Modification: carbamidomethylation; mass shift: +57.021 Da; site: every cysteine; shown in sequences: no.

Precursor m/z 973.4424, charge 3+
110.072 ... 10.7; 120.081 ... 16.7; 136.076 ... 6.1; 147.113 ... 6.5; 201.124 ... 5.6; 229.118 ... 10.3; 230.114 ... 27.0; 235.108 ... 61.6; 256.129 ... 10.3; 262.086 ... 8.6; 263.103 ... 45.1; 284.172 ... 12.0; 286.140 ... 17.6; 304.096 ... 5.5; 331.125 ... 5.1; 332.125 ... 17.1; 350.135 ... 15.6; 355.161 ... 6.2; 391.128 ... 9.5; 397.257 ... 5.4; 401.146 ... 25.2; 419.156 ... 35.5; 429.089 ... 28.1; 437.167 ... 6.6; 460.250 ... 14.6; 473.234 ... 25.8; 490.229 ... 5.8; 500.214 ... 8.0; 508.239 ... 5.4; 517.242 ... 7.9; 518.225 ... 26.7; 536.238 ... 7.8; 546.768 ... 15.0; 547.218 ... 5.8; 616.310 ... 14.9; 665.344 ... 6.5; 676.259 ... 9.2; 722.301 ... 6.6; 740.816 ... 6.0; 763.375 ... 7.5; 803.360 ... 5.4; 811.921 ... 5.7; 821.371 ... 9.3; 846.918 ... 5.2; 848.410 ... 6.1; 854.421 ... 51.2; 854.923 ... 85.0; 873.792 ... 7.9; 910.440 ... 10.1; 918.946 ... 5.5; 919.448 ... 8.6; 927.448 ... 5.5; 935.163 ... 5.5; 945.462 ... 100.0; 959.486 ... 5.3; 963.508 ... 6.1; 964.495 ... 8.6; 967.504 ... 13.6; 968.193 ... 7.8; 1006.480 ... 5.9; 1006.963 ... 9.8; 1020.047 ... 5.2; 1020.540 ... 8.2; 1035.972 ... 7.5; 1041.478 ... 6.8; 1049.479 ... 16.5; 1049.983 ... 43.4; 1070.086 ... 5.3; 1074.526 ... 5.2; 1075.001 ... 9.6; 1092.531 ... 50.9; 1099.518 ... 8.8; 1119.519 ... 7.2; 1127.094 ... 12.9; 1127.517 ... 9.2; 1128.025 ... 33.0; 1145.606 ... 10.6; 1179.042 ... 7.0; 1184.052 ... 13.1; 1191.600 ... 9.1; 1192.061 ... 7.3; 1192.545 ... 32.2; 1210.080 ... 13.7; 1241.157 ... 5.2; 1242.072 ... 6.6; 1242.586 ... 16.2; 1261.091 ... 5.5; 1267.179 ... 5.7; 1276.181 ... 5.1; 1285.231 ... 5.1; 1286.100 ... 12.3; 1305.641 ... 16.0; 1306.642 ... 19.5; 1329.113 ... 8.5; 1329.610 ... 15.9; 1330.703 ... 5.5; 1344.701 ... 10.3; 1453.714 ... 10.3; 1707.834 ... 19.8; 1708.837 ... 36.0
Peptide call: [Carbamyl]-DFSSVEGVSMEPGTFNVFPCYQLHK - fairly high
Modifications: carbamylation on the N-terminus; Theoretical neutral mass: 2917.3051 Da; Share of listed intensity explained: 38%; Bond coverage: 10 of 24; Taxon: Homo sapiens; Precursor neutral mass: 2917.305 Da; Order not shown by the fragments: D1-M10, P12-F15, C20-Q22
Fragment ions:
110.072  Imm-H
120.081  Imm-F
136.076  Imm-Y
147.113  y1
256.129  int PGT
284.172  y2
286.140  int VEG
397.257  y3
473.234  y7^2
517.242  int PGTFN
546.768  y8^2
616.310  int PGTFNV
848.410  y6
854.421  y14^2
854.923  y14^2 M+1
918.946  y15^2
919.448  y15^2 M+1
945.462  y7
1092.531  y8
1191.600  y9
1305.641  y10
1306.642  y10 M+1
1707.834  y14
1708.837  y14 M+1

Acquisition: The sample was obtained from Homo sapiens. Recorded for this sample: clinical group: histologically normal; time: fetal; material: testis; extract: SDS-PAGE gel protein fractionation; method: gel fractionation, LTQ Orbitrap Velos; fraction: 01. Protease used: trypsin. Fragmentation by HCD.